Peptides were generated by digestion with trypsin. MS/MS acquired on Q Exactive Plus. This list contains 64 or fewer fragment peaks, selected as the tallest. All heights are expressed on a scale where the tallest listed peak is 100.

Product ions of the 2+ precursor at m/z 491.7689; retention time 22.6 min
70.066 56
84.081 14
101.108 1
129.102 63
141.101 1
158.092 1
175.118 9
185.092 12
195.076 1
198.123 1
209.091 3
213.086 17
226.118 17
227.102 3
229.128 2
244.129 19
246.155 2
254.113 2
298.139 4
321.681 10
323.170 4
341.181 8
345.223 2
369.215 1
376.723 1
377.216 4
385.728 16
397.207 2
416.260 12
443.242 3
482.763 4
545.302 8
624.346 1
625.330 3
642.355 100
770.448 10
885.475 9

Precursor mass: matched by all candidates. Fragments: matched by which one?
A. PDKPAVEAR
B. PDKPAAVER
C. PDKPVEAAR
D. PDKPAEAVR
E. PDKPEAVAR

PDKPEAVAR, listed as E. Matched b and y ions per candidate: 11 for A, 10 for B, 11 for C, 11 for D and 13 for E.

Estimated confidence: 99%
Assigned peaks:
m/z 70.066: imm P
m/z 84.081: imm K-NH3
m/z 101.108: imm K
m/z 158.092: y1-NH3+
m/z 175.118: y1+
m/z 185.092: a2+
m/z 195.076: b2-H2O+
m/z 209.091: PE-H2O internal
m/z 213.086: b2+
m/z 227.102: PE internal
m/z 229.128: y2-NH3+
m/z 244.129: DK internal
m/z 246.155: y2+
m/z 298.139: PEA internal
m/z 321.681: y6++
m/z 323.170: b3-H2O+
m/z 341.181: b3+
m/z 345.223: y3+
m/z 376.723: y7-H2O++
m/z 377.216: y7-NH3++
m/z 385.728: y7++
m/z 397.207: PEAV internal
m/z 416.260: y4+
m/z 443.242: y8++
m/z 482.763: p-H2O++
m/z 545.302: y5+
m/z 624.346: y6-H2O+
m/z 625.330: y6-NH3+
m/z 642.355: y6+
m/z 770.448: y7+
m/z 885.475: y8+